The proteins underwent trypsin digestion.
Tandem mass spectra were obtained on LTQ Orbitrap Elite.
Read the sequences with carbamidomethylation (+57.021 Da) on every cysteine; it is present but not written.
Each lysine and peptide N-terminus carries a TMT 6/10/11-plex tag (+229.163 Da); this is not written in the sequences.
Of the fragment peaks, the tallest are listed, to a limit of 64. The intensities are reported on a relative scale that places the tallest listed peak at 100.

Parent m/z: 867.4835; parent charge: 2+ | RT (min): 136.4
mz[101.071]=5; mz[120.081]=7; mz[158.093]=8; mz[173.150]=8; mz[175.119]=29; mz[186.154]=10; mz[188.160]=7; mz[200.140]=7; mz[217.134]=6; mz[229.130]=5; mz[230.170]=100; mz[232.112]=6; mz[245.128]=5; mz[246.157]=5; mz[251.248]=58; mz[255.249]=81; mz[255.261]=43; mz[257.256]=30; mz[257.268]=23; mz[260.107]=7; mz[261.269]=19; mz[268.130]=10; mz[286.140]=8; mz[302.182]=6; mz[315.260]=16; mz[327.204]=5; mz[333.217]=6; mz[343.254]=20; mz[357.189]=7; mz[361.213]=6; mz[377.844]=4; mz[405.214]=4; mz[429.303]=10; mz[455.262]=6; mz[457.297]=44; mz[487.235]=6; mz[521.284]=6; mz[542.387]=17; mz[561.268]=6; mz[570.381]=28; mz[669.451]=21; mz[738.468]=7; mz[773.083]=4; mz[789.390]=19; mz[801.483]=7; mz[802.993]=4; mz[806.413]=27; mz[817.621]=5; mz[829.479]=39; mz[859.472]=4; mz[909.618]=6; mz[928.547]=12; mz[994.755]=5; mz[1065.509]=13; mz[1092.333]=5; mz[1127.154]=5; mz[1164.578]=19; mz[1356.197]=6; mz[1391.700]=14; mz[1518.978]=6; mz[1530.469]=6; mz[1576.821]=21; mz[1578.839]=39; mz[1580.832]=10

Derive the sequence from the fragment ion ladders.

Since the precursor at m/z 867.4835 has charge 2+, its neutral mass is 1732.952 Da.

y ladder (C-terminus first), start = water + proton (19.018):
y1 175.119: +156.101 = R
y2 246.157: +71.038 = A
y4 521.284: +275.127 = a gap consistent with F + Q
y? 806.413: +285.129 = a gap consistent with E + R, or V + W
y? 1065.509: +259.096 = a gap consistent with C(+57.02) + V, or M + Q
y? 1164.578: +99.069 = V
y? 1391.700: +227.122 = a gap consistent with A + R, or L/I + N, or Q + V
From the last y ion to the intact peptide (MH+): 342.26 = L/I with the terminal +229.16

b ions, from the N-terminus, starting at a proton (1.007):
b1 343.254: +342.247 = L/I with the terminal +229.16
b2 457.297: +114.043 = N
b3 570.381: +113.084 = L/I
b4 669.451: +99.070 = V
b5 829.479: +160.028 = C(+57.02)
b6 928.547: +99.068 = V

What the steps support is LNLVCV[285.129 Da][275.127 Da]AR; they leave the rest open. Any L could be I.

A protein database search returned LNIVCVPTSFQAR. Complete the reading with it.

The gap of 285.129 is PTS, calculated 285.132.
The gap of 275.127 is FQ, calculated 275.127.
Total: 1732.950 Da calculated, 1732.952 Da from the precursor.

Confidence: firm, 99%
Explained peaks:
immonium Q: 101.071
immonium F: 120.081
y1-NH3: 158.093
y1: 175.119
y2-NH3: 229.130
whole tag: 230.170
y2: 246.157
internal PTS-H2O: 268.130
internal PTS: 286.140
a1: 315.260
internal NIV: 327.204
b1: 343.254
y3-NH3: 357.189
a2: 429.303
b2: 457.297
internal NIVC: 487.235
y4: 521.284
a3: 542.387
internal PTSFQ: 561.268
b3: 570.381
b4: 669.451
y7-NH3: 789.390
a5: 801.483
y7: 806.413
b5: 829.479
b6: 928.547
y9: 1065.509
y10: 1164.578
y12: 1391.700